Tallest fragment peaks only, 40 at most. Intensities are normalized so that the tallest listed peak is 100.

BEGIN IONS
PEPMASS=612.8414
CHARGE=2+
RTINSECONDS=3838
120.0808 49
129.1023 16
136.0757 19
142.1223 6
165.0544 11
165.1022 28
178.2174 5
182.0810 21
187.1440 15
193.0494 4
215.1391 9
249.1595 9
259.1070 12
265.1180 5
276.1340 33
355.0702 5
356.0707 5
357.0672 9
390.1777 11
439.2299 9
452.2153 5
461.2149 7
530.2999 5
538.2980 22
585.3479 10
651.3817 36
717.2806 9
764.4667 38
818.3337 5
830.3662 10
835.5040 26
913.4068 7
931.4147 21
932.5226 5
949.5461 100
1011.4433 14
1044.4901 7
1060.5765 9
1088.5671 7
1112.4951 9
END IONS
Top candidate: FQNALLVRYT - low / FQNALIVRYT - low
These differ only by I and L, which have the same mass.
Ions assigned for the leading candidate: immonium F 120.0808, immonium Y 136.0757, b2-NH3 259.1070, y2-H2O 265.1180, b2 276.1340, b3 390.1777, y3 439.2299, b4 461.2149, y9-H2O(2+) 530.2999, y4 538.2980, y5 651.3817, y6 764.4667, y7 835.5040, y8-NH3 932.5226, y8 949.5461, y9-NH3 1060.5765

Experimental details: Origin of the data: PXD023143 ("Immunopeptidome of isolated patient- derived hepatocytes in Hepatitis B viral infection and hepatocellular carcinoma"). The sample derives from Homo sapiens. Sample conditions: extract: HLA-I bound peptides (immunoprecipitation). A protease was not used on the sample before the peptides were measured. Instrument: Orbitrap Fusion Lumos (fragmentation by HCD).